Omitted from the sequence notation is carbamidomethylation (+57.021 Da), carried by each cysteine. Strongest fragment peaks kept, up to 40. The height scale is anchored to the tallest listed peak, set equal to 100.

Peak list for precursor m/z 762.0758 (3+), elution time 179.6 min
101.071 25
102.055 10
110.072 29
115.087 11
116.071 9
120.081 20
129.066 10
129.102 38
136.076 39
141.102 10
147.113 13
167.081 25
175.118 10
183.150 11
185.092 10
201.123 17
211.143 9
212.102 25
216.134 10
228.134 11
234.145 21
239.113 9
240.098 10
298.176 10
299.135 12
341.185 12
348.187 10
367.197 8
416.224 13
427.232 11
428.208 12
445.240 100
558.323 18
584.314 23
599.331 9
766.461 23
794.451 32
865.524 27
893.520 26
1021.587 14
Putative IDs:
- TASRPAPLVQQLS[Phospho]PSLLPNSK (0.90)
- TASRPAPLVQQLSPS[Phospho]LLPNSK (0.10)
These differ only in where the modification sits.
Modifications: phosphorylation on S13
Chemical formula: C97H167N28O33P
Theoretical neutral mass: 2283.1988 Da
Error: +3.0 ppm
Share of listed intensity explained: 74%
Backbone bonds with an ion: 11 of 20
Precursor neutral mass: 2283.206 Da
Peaks accounted for, taking the likeliest candidate: 101.071 immonium Q; 129.102 y1-H2O; 147.113 y1; 167.081 internal PS-H2O; 183.150 internal PL-CO; 185.092 internal PS; 201.123 internal SL; 211.143 internal PL; 212.102 internal PN; 216.134 y2-H2O; 228.134 internal VQ; 234.145 y2; 298.176 internal PSL; 299.135 internal PNS; 341.185 b7++; 348.187 y3; 416.224 b4; 427.232 y4-H2O; 445.240 y4; 558.323 y5; 584.314 b6; 766.461 a8; 794.451 b8; 865.524 a9; 893.520 b9; 1021.587 b10

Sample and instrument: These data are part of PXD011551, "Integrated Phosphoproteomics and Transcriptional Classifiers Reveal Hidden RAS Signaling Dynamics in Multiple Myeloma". The origin of the sample is Homo sapiens. The sample: health: multiple myeloma; strain: MM.1S; extract: phosphopeptide enrichment (Fe3+-IMAC). Proteins were digested with trypsin. Acquisition: HCD on Q Exactive Plus.